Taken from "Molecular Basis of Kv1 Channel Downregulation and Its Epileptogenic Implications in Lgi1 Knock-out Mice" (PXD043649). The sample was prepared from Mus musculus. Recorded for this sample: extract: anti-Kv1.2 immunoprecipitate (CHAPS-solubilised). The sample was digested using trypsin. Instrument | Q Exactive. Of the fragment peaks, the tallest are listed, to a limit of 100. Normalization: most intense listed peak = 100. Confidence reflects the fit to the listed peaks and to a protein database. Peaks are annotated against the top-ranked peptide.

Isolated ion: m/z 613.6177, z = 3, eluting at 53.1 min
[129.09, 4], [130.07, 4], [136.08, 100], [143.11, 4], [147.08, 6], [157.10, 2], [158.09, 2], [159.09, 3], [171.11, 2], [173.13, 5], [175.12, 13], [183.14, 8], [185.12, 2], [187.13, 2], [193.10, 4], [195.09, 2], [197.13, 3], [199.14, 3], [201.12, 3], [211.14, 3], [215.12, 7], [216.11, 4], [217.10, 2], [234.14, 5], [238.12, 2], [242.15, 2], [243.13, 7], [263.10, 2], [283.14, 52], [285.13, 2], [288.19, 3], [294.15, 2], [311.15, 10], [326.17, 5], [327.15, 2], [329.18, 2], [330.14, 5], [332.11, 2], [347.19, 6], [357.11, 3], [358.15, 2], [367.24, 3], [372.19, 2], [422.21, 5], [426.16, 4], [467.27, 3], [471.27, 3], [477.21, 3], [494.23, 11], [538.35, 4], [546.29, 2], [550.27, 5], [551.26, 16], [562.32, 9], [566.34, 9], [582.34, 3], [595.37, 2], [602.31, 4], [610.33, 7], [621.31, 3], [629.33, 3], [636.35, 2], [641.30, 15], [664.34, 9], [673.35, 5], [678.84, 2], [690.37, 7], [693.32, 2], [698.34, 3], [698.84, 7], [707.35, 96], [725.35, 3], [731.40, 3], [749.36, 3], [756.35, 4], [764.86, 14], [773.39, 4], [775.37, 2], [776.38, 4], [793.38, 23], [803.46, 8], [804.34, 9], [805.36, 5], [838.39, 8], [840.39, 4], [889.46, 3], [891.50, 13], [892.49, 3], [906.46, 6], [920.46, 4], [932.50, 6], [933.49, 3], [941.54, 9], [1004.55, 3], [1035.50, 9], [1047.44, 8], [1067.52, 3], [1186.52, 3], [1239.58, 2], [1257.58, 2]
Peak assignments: 136.08 (imm. Y) | 158.09 (y1-17) | 175.12 (y1) | 211.14 (int. PL) | 263.10 (int. FD) | 283.14 (a2) | 326.17 (int. DPL) | 330.14 (y2-17) | 367.24 (int. PLR) | 426.16 (b3) | 477.21 (y3-17) | 494.23 (y3) | 610.33 (int. PLRNE) | 641.30 (y4) | 698.34 (y10-18^2+) | 698.84 (y10-17^2+) | 707.35 (y10^2+) | 756.35 (y11-17^2+) | 764.86 (y11^2+) | 773.39 (int. PLRNEY) | 775.37 (b6-17) | 838.39 (y12^2+) | 1035.50 (b8) | 1047.44 (y7) | 1186.52 (y8-17)
What it could be:
* YFDPLRNEYFFD[Carbamidomethyl]R [0.75]